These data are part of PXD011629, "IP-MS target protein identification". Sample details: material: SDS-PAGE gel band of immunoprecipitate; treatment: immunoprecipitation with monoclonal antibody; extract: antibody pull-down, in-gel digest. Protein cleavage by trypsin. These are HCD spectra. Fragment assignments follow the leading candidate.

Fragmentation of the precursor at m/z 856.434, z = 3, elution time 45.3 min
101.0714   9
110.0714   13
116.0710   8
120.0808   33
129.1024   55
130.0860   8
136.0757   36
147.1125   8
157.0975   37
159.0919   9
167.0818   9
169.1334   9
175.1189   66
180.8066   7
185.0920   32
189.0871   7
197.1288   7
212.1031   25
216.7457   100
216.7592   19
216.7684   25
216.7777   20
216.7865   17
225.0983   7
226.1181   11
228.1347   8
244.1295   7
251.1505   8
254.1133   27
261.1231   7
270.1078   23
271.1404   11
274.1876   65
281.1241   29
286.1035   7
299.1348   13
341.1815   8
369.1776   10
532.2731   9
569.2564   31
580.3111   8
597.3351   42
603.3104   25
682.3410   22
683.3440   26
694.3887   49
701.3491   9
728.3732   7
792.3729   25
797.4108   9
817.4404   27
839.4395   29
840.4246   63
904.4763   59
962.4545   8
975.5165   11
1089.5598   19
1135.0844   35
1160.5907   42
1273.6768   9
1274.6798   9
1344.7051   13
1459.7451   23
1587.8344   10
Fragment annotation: 175.1189 = y1, 212.1031 = b3, 270.1078 = internal PGD, 271.1404 = a4, 281.1241 = b4-H2O, 299.1348 = b4, 369.1776 = internal PGDV, 532.2731 = y4, 569.2564 = internal PGDVEA, 603.3104 = y5, 817.4404 = y7, 904.4763 = y8, 962.4545 = b11-H2O, 975.5165 = y9, 1089.5598 = y10, 1135.0844 = y22 2+, 1160.5907 = y11, 1273.6768 = y12, 1274.6798 = y12 13C, 1344.7051 = y13, 1459.7451 = y14, 1587.8344 = y15
Leading candidate: GGPSPGDVEAIKN(+0.98)AIANASTLAEVER
ID confidence: near certain
Modifications: deamidation on N13 | Elemental formula: C108H179N31O41 | Explained intensity: 36% | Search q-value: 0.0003 | From protein: U2 small nuclear ribonucleoprotein A' (SNRPA1, P09661) | Position in protein: 194-219 | Taxon: Homo sapiens | Measured neutral mass: 2566.280 Da